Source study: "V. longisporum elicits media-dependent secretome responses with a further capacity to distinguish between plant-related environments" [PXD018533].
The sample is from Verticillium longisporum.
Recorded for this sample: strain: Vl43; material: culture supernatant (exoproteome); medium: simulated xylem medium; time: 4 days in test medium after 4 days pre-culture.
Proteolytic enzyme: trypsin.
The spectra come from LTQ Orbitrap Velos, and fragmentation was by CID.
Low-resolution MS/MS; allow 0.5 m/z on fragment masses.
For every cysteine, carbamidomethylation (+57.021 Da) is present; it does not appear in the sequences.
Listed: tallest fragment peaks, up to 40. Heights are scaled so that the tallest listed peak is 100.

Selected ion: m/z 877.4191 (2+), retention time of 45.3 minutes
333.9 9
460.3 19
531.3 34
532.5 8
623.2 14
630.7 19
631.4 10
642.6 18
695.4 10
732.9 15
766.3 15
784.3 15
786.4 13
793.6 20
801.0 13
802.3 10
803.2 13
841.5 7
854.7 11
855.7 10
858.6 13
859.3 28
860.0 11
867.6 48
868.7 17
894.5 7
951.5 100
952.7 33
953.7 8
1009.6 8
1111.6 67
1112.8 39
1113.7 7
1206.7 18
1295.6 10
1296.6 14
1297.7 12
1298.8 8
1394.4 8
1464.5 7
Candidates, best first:
1. LNGGDWCGTYVATIAR (prob. 0.99)
Mods: only the fixed ones
Monoisotopic mass: 1752.8254 Da
Precursor mass error: -1.0 ppm
Backbone bonds with an ion: 7 of 15
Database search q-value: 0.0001
Source protein: Uncharacterized protein (BN1708_006741, A0A0G4KN56)
Taxon: Verticillium longisporum
Ion assignments:
| m/z | ion |
|---|---|
| 460.3 | y4 |
| 531.3 | y5 |
| 532.5 | y5 13C |
| 630.7 | y6 |
| 786.4 | b7-NH3 |
| 793.6 | y7 |
| 803.2 | b7 |
| 894.5 | y8 |
| 951.5 | y9 |
| 952.7 | y9 13C |
| 1111.6 | y10 |
| 1112.8 | y10 13C |